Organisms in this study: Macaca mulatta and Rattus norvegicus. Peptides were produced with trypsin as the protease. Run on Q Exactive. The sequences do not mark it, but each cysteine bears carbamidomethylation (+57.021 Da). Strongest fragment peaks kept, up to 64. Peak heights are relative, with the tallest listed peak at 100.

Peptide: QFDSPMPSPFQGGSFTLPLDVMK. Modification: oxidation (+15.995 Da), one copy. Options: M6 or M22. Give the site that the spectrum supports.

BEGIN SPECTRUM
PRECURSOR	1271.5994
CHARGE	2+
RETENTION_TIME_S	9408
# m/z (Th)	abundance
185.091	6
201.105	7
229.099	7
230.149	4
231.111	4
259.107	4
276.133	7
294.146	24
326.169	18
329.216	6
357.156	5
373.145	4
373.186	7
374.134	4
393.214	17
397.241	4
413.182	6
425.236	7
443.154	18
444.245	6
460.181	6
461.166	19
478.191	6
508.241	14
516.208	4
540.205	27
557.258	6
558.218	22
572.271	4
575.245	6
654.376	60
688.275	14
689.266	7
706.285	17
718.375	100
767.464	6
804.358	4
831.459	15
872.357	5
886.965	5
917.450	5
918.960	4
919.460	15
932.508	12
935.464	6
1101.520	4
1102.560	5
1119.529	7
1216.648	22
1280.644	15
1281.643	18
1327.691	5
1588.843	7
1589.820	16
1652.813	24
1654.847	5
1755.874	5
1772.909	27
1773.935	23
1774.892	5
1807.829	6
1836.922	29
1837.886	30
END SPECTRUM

The evidence from y2 at 294.146, y6 at 718.375 and y17 at 1836.922 fits M22 and not M6. With the modification at M22, the peptide reads QFDSPMPSPFQGGSFTLPLDVM(ox)K.

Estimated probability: 99%
Labelled peaks:
- int. SP, 185.091
- int. PM-CO, 201.105
- int. PM, 229.099
- y2-CH4SO, 230.149
- b2-NH3, 259.107
- b2, 276.133
- y2, 294.146
- int. PLD, 326.169
- y3-CH4SO, 329.216
- b3-H2O, 373.145
- int. PFQ, 373.186
- b3-NH3, 374.134
- y3, 393.214
- int. SPMP, 413.182
- int. PLDV, 425.236
- y4-CH4SO, 444.245
- b4-H2O, 460.181
- b4-NH3, 461.166
- b4, 478.191
- y4, 508.241
- b5-NH3, 558.218
- int. PLDVM(ox), 572.271
- b5, 575.245
- y6-CH4SO, 654.376
- b6-H2O, 688.275
- b6, 706.285
- y6, 718.375
- y7-CH4SO, 767.464
- y7, 831.459
- b8-H2O, 872.357
- y17-CH4SO²⁺, 886.965
- y17²⁺, 918.960
- y8, 932.508
- y12-CH4SO, 1216.648
- y12, 1280.644
- y12 13C, 1281.643
- y15, 1652.813
- y17-CH4SO, 1772.909
- y17, 1836.922